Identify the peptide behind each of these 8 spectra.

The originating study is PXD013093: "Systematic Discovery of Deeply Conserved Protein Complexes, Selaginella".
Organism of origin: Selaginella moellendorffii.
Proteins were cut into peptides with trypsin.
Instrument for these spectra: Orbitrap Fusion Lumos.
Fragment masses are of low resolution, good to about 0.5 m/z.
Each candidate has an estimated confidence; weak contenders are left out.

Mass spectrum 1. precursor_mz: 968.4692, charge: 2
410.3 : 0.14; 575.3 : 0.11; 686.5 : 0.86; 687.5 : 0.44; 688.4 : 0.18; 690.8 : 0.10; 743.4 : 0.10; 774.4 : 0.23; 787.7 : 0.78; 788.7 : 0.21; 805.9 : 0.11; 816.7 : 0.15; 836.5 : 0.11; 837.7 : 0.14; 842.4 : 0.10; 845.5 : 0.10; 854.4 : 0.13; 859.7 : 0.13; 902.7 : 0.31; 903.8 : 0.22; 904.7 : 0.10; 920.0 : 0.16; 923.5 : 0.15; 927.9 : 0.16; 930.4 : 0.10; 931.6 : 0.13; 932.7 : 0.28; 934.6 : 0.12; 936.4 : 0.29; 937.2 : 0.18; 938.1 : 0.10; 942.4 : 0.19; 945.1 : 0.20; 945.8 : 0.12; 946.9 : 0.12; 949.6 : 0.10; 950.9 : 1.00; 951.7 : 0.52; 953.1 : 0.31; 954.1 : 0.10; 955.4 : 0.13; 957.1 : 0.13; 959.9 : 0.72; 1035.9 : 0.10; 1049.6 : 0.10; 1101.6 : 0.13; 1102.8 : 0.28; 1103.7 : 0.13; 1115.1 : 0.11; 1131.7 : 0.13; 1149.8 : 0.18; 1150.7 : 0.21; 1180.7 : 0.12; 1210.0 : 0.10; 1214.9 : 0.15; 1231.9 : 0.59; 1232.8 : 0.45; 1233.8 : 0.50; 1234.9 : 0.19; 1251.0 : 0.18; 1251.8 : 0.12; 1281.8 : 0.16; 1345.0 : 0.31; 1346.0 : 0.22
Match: QTQSFIEEADTPSVEVR 99%
Precursor mass error: +0.9 ppm | Backbone bonds with an ion: 7 of 16 | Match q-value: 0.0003
Fragment matches:
mz,ion
686.5,y(6)+
787.7,y(7)+
902.7,y(8)+
1102.8,y(10)+
1231.9,y(11)+
1345.0,y(12)+
854.4,y(15)++
1149.8,b(10)+
1251.0,b(11)+
816.7,b(7)-H2O+
945.8,b(8)-H2O+
1131.7,b(10)-H2O+
1233.8,b(11)-NH3+
959.9,prec-H2O++
687.5,y(6)+ isotope
788.7,y(7)+ isotope
903.8,y(8)+ isotope
1103.7,y(10)+ isotope
1232.8,y(11)+ isotope
1234.9,b(11)-NH3+ isotope
1251.8,b(11)+ isotope
1346.0,y(12)+ isotope

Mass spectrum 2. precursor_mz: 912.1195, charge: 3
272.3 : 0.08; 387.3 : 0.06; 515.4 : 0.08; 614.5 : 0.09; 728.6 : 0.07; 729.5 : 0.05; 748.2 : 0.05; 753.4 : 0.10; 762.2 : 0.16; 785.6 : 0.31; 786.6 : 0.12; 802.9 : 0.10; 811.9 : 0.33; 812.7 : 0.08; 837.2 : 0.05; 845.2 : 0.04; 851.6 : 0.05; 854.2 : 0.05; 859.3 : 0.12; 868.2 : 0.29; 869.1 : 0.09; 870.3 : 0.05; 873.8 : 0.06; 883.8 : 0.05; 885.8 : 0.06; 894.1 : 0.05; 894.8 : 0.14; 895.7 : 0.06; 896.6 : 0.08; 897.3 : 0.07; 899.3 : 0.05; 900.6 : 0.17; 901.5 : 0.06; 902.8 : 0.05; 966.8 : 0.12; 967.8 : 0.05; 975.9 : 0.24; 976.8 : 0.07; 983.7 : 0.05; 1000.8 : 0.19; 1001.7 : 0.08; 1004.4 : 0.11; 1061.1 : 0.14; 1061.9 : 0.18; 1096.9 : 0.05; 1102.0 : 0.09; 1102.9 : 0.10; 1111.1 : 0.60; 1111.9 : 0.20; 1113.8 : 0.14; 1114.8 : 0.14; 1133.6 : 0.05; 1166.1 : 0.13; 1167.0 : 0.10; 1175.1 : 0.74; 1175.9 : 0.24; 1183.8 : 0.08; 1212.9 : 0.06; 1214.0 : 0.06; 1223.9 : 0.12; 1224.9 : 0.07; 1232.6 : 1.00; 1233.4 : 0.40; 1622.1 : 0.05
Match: ARPDFYLTATDDGVVLSQGNVQDPR 90%
Precursor mass error: +0.3 ppm | Backbone bonds with an ion: 9 of 24 | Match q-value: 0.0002
Fragment matches:
mz,ion
272.3,y(2)+
387.3,y(3)+
515.4,y(4)+
614.5,y(5)+
728.6,y(6)+
785.6,y(7)+
1000.8,y(9)+
1113.8,y(10)+
1212.9,y(11)+
762.2,b(14)++
1622.1,b(15)+
811.9,b(15)++
868.2,b(16)++
975.9,b(18)++
1004.4,b(19)++
1061.1,b(20)++
896.6,y(8)-NH3+
983.7,y(9)-NH3+
802.9,b(15)-H2O++
859.3,b(16)-H2O++
902.8,b(17)-H2O++
966.8,b(18)-H2O++
1102.0,b(21)-H2O++
786.6,y(7)+ isotope
1001.7,y(9)+ isotope
1214.0,y(11)+ isotope

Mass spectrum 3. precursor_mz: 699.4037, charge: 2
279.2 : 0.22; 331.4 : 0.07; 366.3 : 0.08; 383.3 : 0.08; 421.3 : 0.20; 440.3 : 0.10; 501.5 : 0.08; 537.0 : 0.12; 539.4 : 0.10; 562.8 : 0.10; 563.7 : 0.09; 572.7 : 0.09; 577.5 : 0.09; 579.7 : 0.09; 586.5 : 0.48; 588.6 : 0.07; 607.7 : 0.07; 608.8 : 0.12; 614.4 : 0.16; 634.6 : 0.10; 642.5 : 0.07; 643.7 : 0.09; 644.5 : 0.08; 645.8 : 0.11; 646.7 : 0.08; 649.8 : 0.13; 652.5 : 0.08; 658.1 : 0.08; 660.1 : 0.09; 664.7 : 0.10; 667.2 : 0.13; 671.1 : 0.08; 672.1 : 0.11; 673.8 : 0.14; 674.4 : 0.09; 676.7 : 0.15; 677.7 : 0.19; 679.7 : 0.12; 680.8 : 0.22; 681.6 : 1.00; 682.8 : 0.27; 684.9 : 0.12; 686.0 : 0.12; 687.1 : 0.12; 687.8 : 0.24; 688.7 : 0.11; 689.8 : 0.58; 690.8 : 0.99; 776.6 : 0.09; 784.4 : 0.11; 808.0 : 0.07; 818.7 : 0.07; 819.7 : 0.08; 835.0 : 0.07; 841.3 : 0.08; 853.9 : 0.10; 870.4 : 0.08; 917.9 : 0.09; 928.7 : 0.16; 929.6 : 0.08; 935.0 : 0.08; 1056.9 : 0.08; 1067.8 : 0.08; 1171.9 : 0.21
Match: ELVQSGAVIAVSPK 99%
Precursor mass error: +0.2 ppm | Backbone bonds with an ion: 3 of 13 | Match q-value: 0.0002
Fragment matches:
mz,ion
331.4,y(3)+
421.3,y(9)++
928.7,y(10)+
667.2,b(7)-H2O+
614.4,y(6)+ or b(6)+
784.4,b(8)+ or y(8)+
690.8,prec-H2O++
929.6,y(10)+ isotope

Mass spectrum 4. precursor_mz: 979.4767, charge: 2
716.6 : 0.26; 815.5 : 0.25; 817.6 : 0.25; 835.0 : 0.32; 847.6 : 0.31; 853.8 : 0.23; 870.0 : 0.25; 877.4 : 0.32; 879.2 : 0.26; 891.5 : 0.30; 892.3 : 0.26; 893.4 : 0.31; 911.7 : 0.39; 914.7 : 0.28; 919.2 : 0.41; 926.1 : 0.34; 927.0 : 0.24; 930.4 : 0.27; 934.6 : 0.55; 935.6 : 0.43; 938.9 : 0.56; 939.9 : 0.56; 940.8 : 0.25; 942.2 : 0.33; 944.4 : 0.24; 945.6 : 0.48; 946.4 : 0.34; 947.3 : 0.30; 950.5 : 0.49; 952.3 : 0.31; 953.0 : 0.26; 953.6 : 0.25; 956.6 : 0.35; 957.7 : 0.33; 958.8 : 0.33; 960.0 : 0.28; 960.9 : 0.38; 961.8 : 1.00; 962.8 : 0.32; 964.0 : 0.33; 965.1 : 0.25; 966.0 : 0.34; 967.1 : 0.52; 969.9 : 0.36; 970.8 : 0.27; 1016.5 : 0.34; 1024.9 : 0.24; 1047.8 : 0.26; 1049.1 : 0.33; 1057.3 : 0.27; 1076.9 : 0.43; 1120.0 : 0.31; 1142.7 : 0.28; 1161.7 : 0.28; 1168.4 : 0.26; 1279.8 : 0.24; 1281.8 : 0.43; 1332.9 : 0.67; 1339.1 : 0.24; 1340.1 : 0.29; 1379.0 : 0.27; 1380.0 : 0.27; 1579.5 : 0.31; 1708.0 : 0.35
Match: HIESISEDISGLTGDAGTR 90%
Precursor mass error: -0.0 ppm | Backbone bonds with an ion: 6 of 18 | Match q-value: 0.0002
Fragment matches:
mz,ion
847.6,y(9)+
934.6,y(10)+
1047.8,y(11)+
1379.0,y(14)+
1708.0,y(17)+
911.7,b(8)+
1024.9,b(9)+
1281.8,b(12)+
1380.0,y(14)+ isotope

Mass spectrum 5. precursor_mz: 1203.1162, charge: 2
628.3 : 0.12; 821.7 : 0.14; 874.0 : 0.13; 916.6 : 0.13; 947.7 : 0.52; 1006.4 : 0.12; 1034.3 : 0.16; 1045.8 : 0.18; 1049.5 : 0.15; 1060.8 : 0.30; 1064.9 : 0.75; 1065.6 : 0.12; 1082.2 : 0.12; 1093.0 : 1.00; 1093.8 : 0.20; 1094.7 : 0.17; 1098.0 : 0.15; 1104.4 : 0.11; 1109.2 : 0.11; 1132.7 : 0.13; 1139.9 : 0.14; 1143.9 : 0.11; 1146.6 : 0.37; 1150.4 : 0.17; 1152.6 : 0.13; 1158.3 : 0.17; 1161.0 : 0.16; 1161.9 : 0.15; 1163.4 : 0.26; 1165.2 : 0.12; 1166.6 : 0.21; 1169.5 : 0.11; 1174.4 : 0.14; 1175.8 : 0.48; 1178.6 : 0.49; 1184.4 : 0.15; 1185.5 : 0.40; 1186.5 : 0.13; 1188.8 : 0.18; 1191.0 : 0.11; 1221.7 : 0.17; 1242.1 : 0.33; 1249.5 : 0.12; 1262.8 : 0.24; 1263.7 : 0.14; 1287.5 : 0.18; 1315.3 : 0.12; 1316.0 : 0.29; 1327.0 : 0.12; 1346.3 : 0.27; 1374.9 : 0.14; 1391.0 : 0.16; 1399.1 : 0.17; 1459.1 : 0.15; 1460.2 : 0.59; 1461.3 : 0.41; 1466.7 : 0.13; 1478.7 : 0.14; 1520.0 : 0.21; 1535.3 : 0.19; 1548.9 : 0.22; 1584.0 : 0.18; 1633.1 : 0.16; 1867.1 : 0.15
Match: ALILQSFLEQSDIGDVEDGLSR 90%
Precursor mass error: +2.4 ppm | Backbone bonds with an ion: 7 of 21 | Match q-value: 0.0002
Fragment matches:
mz,ion
947.7,y(9)+
1060.8,y(10)+
1175.8,y(11)+
1262.8,y(12)+
1520.0,y(14)+
1633.1,y(15)+
1867.1,y(17)+
1143.9,b(10)+
1459.1,b(13)+
1263.7,y(12)+ isotope

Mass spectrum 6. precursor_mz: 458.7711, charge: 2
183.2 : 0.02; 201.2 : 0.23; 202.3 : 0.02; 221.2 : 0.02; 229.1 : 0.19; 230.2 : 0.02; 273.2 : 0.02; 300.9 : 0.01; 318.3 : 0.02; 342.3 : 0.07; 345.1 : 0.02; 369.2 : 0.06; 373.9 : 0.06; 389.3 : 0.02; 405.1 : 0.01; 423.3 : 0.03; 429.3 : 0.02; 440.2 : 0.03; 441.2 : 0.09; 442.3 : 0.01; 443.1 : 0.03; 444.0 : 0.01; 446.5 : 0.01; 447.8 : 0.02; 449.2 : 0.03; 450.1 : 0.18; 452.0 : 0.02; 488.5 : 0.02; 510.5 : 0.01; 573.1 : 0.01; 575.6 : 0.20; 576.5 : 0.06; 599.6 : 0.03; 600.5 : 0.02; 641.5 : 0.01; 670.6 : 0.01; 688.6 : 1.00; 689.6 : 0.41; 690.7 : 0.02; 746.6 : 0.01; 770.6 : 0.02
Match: DILSVLEK 99%
Precursor mass error: -0.1 ppm | Backbone bonds with an ion: 4 of 7 | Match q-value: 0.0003
Fragment matches:
mz,ion
488.5,y(4)+
575.6,y(5)+
688.6,y(6)+
229.1,b(2)+
342.3,b(3)+
770.6,b(7)+
201.2,a(2)+
450.1,prec-H2O++
576.5,y(5)+ isotope
689.6,y(6)+ isotope

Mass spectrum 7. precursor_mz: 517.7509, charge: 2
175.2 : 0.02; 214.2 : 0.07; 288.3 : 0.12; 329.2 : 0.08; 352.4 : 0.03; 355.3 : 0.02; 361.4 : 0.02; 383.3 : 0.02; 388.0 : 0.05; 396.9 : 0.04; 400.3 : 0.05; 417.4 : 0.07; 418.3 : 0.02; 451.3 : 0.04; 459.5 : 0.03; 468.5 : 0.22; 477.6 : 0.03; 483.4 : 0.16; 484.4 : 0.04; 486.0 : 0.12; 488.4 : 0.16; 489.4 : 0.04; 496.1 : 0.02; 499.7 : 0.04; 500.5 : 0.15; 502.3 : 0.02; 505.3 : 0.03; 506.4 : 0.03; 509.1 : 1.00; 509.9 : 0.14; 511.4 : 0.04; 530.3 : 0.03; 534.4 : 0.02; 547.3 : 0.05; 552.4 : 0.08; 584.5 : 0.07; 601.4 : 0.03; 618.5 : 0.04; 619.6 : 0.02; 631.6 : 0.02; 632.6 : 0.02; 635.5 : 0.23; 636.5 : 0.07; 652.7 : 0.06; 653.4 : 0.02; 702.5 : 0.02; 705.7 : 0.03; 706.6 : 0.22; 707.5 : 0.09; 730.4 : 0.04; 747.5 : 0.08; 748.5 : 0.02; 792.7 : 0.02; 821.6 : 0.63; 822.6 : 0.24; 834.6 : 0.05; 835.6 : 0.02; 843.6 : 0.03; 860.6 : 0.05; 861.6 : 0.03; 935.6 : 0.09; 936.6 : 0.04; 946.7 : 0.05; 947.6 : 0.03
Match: VNDAM[Oxidation]AELR 99%
Precursor mass error: +1.0 ppm | Backbone bonds with an ion: 8 of 8 | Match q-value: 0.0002
Fragment matches:
mz,ion
288.3,y(2)+
417.4,y(3)+
488.4,y(4)+
635.5,y(5)+
706.6,y(6)+
821.6,y(7)+
935.6,y(8)+
468.5,y(8)++
214.2,b(2)+
329.2,b(3)+
547.3,b(5)+
747.5,b(7)+
860.6,b(8)+
383.3,b(4)-NH3+
530.3,b(5)-NH3+
601.4,b(6)-NH3+
730.4,b(7)-NH3+
843.6,b(8)-NH3+
509.1,prec-H2O++
418.3,y(3)+ isotope
489.4,y(4)+ isotope
636.5,y(5)+ isotope
707.5,y(6)+ isotope
748.5,b(7)+ isotope
822.6,y(7)+ isotope
861.6,b(8)+ isotope
936.6,y(8)+ isotope

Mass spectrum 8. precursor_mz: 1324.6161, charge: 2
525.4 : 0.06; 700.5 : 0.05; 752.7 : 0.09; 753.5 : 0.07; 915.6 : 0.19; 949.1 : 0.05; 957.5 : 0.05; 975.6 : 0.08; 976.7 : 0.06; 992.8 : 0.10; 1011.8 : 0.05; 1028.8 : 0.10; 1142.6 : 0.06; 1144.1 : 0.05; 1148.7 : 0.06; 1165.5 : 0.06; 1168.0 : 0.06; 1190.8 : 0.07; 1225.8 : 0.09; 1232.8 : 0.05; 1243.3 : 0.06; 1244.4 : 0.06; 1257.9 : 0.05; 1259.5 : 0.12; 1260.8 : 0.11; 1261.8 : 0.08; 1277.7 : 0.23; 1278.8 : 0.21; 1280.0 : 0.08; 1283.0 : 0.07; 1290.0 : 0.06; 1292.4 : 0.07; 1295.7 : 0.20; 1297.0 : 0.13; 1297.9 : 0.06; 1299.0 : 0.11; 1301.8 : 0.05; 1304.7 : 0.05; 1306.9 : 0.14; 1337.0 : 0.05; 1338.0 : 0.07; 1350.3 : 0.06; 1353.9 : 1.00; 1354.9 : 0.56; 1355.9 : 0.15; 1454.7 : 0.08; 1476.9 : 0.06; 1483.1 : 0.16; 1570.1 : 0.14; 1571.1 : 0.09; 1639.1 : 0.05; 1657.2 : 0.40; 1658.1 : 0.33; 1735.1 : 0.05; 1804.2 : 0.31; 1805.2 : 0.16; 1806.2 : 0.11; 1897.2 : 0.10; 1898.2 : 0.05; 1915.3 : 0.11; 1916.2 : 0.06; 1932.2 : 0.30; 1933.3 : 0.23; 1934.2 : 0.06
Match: NGNSSASVQFSSEPNNLYNLNTYK 90%
Precursor mass error: +1.0 ppm | Backbone bonds with an ion: 9 of 23 | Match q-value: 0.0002
Fragment matches:
mz,ion
752.7,y(6)+
915.6,y(7)+
1028.8,y(8)+
1353.9,y(11)+
1483.1,y(12)+
1570.1,y(13)+
1657.2,y(14)+
1804.2,y(15)+
1932.2,y(16)+
992.8,b(10)+
1897.2,b(18)+
1011.8,y(8)-NH3+
1337.0,y(11)-NH3+
1639.1,y(14)-H2O+
700.5,b(8)-NH3+
1148.7,b(12)-H2O+
1277.7,b(13)-H2O+
1354.9,y(11)+ isotope
1571.1,y(13)+ isotope
1658.1,y(14)+ isotope
1805.2,y(15)+ isotope
1898.2,b(18)+ isotope
1933.3,y(16)+ isotope